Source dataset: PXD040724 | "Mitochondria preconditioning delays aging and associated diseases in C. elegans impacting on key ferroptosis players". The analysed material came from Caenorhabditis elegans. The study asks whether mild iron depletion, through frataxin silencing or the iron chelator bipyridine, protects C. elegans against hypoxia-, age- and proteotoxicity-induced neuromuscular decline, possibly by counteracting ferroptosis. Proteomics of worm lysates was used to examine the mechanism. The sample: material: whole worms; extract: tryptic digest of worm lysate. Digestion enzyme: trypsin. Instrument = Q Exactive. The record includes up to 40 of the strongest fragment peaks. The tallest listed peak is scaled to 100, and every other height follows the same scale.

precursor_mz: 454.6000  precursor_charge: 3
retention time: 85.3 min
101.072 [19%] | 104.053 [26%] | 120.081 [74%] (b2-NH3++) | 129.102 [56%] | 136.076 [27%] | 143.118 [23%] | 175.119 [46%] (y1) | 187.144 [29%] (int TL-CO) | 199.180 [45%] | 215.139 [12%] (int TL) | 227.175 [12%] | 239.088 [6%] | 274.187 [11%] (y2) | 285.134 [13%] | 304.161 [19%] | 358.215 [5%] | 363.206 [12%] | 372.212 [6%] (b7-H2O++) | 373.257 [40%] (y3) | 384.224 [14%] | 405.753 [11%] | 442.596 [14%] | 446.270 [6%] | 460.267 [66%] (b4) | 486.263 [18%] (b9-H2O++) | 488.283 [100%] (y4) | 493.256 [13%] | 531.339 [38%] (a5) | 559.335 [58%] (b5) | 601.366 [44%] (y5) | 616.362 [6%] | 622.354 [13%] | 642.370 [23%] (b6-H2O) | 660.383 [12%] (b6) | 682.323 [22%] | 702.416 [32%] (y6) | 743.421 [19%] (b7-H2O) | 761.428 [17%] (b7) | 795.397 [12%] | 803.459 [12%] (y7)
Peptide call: RVFGVTTLDVVR (very high)
Mass error: -3.3 ppm
Bonds covered: 8 of 11
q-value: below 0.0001
Taxon: Caenorhabditis elegans
Measured neutral mass: 1360.778 Da